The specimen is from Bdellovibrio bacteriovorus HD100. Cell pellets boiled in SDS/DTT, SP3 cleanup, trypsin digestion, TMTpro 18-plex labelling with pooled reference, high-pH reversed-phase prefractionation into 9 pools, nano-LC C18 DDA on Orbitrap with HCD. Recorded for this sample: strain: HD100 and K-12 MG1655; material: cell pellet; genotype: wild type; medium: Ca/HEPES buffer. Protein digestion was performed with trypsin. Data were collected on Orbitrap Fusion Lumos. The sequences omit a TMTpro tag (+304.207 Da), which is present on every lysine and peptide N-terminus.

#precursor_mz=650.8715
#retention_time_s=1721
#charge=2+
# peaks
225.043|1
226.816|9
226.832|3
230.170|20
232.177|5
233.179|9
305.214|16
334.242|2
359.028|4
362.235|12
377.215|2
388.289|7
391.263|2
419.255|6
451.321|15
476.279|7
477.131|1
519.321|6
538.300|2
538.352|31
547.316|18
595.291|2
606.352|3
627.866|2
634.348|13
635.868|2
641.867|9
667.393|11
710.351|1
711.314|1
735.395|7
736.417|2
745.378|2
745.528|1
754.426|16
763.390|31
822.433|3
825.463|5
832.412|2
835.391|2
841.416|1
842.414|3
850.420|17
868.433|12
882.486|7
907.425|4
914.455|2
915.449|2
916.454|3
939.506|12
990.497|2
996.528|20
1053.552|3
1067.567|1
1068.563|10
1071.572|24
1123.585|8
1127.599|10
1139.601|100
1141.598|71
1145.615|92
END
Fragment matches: 451.32 is y1 +K, 538.35 is y2 +S, 667.39 is y3 +E, 754.43 is y4 +S, 825.46 is y5 +A, 882.49 is y6 +G, 939.51 is y7 +G, 362.24 is b1 +G, 419.26 is b2 +G, 476.28 is b3 +G, 547.32 is b4 +A, 634.35 is b5 +S, 763.39 is b6 +E, 850.42 is b7 +S, 736.42 is y4-18, 745.38 is b6-18, 832.41 is b7-18, 334.24 is a1, 391.26 is a2, 519.32 is a4, 606.35 is a5, 735.40 is a6, 822.43 is a7, 641.87 is prec-18(2+), 305.21 is cleaved tag
Interpretation: GGGASESK, very high
Formula: C42[13C]14H95N11[15N]4O19
Calculated monoisotopic mass: 1299.7280 Da
Precursor error: +0.4 ppm
Matched intensity: 37%
Bond coverage: 7 of 7
Source protein: Uncharacterized protein (Bd1079, Q6MNZ3)
Taxon: Bdellovibrio bacteriovorus
Precursor neutral mass: 1299.728 Da
Residues the ladder does not order: none